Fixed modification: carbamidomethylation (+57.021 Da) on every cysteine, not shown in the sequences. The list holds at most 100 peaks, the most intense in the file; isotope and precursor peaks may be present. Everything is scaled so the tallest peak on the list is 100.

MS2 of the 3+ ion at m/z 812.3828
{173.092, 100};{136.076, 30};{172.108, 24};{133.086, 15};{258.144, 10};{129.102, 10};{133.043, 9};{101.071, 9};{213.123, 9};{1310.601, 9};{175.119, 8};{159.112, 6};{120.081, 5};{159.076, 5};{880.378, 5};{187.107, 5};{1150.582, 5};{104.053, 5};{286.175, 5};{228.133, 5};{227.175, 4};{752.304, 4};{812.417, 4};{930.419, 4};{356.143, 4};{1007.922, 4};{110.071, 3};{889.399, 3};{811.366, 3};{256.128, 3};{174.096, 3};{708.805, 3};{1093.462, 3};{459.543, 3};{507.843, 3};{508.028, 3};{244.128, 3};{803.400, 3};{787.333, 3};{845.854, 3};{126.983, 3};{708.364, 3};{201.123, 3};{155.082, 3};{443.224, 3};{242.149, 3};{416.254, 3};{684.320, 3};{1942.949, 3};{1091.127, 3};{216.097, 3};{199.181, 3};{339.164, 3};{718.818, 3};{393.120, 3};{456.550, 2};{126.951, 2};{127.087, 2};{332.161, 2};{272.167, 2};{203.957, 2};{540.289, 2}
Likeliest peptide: SAVQGPPERDLCGCYSVSSVLPG
Confidence: 0.90
Close rivals: none
Modified residues: only the fixed ones
Calculated mass: 2434.1257 Da
Matched intensity: 54%
Backbone bonds with an ion: 8 of 22
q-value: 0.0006
Measured neutral mass: 2434.127 Da
Cleavage: one end was not made by the enzyme
Matched peaks:
101.071 immonium Q
133.043 immonium C(cam)
136.076 immonium Y
155.082 y2-H2O
159.076 b2
159.112 int SV-CO
173.092 y2
174.096 y2 M+1
187.107 int SV
228.133 int VQ
258.144 b3
286.175 y3
443.224 b5
684.320 b13++
708.364 int PPERDL
880.378 b16-H2O++
1150.582 b11
1310.601 b12

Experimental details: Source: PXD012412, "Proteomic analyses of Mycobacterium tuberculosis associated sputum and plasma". Species listed for the study: Mycobacterium tuberculosis and Homo sapiens. Conditions of this sample: extract: FASP tryptic digest. The protease used was trypsin. Fragmentation by HCD; spectra measured on Q Exactive.